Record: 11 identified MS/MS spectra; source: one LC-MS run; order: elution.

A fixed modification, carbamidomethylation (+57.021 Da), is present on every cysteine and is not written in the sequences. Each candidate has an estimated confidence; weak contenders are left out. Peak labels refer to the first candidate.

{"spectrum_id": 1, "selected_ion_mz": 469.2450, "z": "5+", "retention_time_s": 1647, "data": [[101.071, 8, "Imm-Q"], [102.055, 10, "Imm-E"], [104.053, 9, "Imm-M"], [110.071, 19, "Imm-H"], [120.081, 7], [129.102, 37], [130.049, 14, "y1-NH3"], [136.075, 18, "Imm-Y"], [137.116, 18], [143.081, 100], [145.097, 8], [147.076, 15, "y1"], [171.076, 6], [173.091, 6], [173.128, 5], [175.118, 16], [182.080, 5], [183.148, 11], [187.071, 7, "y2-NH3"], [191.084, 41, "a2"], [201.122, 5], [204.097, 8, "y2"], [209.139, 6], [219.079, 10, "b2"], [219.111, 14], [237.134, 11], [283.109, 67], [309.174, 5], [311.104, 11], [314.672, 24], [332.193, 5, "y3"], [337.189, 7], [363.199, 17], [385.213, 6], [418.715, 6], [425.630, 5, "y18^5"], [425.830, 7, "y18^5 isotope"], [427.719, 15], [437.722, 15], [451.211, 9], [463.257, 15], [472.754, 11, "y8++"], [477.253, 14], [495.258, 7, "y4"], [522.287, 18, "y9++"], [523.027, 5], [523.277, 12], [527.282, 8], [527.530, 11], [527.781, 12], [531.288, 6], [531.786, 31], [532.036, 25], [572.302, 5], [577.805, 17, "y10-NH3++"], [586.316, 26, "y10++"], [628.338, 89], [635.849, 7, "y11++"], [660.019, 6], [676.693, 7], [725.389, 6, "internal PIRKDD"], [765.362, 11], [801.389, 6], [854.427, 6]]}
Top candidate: SMPIRKDDEVQVVRGHYKGQ
Reliability: 90%
Other contenders: n/a

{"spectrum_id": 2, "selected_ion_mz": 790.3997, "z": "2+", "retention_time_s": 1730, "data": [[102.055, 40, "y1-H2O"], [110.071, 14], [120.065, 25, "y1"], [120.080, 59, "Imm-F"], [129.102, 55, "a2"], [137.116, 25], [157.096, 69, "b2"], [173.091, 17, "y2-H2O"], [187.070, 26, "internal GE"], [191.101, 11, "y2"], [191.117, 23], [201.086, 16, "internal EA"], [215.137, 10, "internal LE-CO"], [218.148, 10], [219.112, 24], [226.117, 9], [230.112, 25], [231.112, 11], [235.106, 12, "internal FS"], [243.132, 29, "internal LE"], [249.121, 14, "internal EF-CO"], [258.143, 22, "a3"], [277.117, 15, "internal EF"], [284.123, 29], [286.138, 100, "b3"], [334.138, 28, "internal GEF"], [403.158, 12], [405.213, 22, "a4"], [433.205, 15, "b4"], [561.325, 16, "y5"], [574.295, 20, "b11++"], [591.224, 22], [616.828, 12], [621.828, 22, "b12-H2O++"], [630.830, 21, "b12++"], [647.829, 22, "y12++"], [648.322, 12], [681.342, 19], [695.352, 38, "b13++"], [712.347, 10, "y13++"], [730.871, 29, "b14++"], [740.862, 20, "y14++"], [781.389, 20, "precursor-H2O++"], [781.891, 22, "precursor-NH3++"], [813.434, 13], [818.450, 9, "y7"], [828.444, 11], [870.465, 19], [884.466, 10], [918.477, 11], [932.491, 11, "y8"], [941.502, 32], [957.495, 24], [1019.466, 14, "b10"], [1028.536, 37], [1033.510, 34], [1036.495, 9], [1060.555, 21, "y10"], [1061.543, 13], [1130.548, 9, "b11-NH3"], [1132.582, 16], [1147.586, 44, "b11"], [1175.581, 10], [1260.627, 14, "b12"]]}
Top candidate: VGEFSGANKEKLEAT
Reliability: 99%
Other contenders: n/a
Protein: Thioredoxin (TXN, P10599)

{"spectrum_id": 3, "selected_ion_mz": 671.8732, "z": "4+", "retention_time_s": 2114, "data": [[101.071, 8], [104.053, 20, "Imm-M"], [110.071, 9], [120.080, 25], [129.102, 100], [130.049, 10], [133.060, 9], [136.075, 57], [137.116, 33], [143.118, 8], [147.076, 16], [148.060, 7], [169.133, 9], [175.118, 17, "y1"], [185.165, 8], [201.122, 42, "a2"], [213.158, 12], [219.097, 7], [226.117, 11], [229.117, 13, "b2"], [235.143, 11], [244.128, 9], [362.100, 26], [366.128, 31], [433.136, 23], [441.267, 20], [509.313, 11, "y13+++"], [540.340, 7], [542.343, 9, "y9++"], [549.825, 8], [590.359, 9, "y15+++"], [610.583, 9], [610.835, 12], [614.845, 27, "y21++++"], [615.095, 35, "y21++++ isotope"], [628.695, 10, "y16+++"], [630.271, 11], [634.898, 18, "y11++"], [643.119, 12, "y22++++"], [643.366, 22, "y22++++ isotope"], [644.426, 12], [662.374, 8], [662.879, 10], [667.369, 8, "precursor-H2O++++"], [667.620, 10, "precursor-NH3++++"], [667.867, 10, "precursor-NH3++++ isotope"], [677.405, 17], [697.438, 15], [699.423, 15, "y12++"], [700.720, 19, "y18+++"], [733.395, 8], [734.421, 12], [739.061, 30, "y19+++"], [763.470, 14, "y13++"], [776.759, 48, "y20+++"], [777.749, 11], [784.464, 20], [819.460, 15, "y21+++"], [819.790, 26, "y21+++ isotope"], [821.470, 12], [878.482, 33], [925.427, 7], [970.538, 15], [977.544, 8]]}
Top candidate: DIKLDSEDKDKEGKPLLKAVMRR
Reliability: 99%
Other contenders: n/a
Protein: Elongation factor 2 (EEF2, P13639)

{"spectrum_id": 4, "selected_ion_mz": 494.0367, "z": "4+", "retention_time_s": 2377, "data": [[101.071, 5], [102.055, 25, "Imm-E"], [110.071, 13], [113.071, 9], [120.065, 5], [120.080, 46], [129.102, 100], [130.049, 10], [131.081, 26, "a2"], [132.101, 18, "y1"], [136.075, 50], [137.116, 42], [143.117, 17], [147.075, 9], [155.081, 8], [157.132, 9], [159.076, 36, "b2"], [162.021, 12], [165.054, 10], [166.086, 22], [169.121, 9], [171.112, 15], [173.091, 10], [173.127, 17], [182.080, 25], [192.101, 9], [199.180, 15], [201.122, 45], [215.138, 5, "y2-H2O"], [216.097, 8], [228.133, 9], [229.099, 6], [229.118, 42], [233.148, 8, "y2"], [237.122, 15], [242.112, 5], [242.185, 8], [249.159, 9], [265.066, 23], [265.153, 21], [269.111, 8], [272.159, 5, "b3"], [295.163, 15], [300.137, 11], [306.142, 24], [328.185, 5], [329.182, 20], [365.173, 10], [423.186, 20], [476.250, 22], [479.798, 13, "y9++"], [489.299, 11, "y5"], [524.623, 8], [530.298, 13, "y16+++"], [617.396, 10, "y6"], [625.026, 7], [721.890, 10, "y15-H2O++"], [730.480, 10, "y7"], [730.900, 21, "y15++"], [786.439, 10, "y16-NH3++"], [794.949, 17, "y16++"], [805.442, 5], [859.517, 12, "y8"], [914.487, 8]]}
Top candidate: TGLIKGSGTAEVELKKGATL
Reliability: 99%
Other contenders: n/a
Protein: Pyruvate kinase PKM (PKM, P14618)

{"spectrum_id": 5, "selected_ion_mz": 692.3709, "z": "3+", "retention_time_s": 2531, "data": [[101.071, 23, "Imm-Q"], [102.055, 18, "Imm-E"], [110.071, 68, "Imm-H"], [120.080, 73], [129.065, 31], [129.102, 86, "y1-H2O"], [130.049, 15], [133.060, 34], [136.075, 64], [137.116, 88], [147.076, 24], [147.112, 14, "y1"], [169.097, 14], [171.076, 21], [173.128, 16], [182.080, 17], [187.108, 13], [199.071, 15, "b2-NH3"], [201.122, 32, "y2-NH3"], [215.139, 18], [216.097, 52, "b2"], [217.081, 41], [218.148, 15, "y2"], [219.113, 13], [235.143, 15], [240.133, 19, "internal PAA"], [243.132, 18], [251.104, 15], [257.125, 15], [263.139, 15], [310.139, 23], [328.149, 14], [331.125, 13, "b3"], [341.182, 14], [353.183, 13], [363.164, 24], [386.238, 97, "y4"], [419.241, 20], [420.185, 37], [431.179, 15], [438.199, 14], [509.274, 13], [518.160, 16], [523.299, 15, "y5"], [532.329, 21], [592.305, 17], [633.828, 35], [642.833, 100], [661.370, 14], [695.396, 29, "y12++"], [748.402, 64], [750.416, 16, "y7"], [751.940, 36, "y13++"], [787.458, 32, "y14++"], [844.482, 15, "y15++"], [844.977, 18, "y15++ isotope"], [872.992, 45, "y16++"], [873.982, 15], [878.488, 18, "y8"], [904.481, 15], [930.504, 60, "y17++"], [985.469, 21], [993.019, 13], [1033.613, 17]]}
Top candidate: TNDGNAILREIQVQHPAAK
Reliability: 99%
Other contenders: n/a
Protein: T-complex protein 1 subunit gamma (CCT3, P49368)

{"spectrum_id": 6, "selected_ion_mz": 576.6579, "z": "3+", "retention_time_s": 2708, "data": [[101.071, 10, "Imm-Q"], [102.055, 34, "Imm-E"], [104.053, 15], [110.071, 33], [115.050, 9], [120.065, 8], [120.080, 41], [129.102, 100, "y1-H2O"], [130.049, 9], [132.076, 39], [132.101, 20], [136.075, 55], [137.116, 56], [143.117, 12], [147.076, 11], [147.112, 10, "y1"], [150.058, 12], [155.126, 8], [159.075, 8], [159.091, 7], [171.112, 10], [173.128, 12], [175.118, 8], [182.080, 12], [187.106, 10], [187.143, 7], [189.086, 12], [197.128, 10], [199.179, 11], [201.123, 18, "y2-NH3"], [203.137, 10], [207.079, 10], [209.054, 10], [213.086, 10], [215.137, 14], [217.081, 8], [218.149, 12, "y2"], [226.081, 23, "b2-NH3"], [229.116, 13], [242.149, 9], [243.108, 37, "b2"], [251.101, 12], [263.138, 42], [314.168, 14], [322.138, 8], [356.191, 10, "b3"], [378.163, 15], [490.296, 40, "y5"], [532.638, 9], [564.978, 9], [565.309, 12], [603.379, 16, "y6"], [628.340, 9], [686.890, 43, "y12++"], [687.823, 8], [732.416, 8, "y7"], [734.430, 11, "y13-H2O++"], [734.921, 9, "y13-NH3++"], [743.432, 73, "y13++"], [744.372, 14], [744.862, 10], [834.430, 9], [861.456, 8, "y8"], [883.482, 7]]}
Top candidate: NQLLRIEEELGSKAK
Reliability: 99%
Other contenders: n/a
Protein: Alpha-enolase (ENO1, P06733)

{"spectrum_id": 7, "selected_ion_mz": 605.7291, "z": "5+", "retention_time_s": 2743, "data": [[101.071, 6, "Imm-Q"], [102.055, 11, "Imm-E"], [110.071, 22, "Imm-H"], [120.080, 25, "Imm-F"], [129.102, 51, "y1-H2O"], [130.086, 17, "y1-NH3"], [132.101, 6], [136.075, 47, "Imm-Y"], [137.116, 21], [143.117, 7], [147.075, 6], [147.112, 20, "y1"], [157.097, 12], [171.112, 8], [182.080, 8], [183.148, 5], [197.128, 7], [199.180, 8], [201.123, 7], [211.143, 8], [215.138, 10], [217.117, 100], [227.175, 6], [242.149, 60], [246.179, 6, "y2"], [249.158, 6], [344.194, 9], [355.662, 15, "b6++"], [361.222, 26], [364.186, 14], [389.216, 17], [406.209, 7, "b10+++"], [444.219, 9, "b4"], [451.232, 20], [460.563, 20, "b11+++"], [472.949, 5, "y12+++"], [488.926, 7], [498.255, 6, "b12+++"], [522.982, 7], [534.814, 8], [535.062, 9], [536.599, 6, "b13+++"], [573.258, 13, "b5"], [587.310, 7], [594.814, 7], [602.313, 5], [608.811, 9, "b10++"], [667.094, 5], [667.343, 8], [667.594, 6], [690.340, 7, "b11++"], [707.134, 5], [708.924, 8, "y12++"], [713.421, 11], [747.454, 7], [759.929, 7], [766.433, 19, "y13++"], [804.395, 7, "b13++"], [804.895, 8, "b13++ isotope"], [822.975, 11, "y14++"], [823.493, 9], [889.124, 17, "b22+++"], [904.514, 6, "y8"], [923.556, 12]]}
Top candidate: RASEEHLKQHYIDLKDRPFFPGLVK picked at isotope +1
Reliability: 90%
Other contenders: n/a
Protein: Nucleoside diphosphate kinase B (NME2, P22392)

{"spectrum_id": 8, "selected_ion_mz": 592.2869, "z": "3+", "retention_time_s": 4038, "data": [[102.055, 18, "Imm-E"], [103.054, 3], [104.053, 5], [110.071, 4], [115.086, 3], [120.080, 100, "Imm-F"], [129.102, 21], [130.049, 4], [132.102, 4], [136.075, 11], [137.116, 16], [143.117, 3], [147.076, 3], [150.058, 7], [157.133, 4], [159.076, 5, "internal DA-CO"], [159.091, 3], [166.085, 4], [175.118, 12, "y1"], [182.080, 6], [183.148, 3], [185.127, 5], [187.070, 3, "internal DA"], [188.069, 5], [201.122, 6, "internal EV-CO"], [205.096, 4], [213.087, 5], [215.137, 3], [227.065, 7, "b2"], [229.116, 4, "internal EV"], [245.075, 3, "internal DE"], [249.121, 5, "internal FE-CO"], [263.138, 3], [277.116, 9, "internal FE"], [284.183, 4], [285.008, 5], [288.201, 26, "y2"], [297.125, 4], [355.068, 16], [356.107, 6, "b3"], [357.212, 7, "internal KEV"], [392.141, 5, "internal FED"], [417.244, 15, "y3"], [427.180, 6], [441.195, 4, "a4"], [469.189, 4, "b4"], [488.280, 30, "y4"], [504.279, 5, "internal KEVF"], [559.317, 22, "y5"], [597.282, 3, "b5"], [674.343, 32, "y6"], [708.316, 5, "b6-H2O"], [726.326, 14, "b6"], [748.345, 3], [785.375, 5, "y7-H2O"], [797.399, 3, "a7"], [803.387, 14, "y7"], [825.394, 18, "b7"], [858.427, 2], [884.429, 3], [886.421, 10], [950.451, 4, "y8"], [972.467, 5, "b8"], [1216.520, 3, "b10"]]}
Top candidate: [-17.0265]-QDELKEVFEDAAEIR
Reliability: 99%
Other contenders: n/a
Protein: Nucleolin (NCL, P19338)

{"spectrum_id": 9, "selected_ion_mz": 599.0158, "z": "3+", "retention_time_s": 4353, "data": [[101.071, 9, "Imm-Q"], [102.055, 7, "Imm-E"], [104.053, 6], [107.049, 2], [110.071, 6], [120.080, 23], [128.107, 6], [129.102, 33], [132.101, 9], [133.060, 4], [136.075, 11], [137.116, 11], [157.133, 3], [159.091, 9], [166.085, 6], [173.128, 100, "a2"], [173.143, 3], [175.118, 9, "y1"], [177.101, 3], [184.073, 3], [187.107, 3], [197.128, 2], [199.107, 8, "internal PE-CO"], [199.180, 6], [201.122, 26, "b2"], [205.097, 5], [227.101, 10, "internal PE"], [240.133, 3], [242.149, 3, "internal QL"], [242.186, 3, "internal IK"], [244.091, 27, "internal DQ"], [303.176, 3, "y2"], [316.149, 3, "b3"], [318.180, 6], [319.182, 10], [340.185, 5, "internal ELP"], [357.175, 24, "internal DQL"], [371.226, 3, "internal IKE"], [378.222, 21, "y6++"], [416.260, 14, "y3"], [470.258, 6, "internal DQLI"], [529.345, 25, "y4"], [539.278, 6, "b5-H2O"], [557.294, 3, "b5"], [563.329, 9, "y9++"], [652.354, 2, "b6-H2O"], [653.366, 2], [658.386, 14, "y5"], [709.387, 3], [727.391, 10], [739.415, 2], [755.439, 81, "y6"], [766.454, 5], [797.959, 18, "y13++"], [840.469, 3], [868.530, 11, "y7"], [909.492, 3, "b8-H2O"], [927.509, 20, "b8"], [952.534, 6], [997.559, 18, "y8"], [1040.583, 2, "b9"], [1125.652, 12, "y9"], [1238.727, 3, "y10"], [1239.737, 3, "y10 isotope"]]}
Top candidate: TVDQLIKELPELLQR
Reliability: 99%
Other contenders: n/a
Protein: Programmed cell death 6-interacting protein (PDCD6IP, Q8WUM4)

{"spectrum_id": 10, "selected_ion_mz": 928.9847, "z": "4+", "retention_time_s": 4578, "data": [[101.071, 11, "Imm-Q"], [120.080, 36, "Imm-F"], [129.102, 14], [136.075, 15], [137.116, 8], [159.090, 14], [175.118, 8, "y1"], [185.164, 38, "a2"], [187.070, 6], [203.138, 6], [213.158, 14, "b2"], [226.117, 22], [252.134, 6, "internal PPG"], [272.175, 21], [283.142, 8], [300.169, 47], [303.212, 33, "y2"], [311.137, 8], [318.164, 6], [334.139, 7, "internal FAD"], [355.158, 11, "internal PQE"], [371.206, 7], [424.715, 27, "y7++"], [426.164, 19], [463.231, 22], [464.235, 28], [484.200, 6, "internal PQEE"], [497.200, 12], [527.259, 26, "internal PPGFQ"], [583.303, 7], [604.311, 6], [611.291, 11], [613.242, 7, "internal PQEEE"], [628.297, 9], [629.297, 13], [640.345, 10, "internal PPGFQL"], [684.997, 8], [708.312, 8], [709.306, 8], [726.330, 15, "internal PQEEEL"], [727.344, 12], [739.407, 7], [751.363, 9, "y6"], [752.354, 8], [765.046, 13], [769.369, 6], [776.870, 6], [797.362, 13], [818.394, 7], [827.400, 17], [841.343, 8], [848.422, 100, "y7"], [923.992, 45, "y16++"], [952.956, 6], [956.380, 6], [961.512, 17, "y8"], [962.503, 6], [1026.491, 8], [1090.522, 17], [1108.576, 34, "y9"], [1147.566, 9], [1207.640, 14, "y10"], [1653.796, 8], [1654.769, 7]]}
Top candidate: LVPQEEELDDQKIQVTPPGFQLVFLPFADDKR picked at isotope +1
Reliability: 90%
Other contenders: n/a
Protein: X-ray repair cross-complementing protein 6 (XRCC6, P12956)

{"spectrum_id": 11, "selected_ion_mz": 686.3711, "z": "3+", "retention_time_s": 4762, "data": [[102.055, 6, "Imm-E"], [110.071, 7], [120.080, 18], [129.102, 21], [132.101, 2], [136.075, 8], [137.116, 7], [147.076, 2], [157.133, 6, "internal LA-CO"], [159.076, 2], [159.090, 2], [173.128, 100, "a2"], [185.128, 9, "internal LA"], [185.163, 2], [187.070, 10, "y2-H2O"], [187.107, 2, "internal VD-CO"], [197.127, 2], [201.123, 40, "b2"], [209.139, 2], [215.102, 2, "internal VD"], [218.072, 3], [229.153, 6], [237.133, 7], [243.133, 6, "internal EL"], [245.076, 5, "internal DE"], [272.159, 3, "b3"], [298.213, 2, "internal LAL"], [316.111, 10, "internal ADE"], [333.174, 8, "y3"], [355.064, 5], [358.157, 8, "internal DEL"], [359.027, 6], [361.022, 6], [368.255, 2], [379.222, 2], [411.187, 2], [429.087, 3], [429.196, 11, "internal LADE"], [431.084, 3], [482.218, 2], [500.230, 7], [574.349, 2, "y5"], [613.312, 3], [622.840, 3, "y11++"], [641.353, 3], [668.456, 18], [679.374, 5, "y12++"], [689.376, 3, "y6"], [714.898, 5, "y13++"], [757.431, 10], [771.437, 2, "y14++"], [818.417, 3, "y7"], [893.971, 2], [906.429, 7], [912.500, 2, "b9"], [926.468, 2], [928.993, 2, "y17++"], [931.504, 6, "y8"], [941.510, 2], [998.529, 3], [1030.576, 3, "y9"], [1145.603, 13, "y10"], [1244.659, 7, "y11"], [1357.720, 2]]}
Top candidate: SLADELALVDVLEDKLKGE
Reliability: 99%
Other contenders: n/a
Protein: L-lactate dehydrogenase B chain (LDHB, P07195)

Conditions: Sample species: Homo sapiens. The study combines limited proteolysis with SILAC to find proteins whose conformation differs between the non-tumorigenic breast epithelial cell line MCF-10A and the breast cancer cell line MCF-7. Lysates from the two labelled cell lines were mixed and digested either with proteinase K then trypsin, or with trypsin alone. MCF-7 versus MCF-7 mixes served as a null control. Conditions of this sample: material: cell lysate; method: SILAC, Q Exactive; silac pair: MCF-10A vs MCF-7. The experiment used HCD for fragmentation.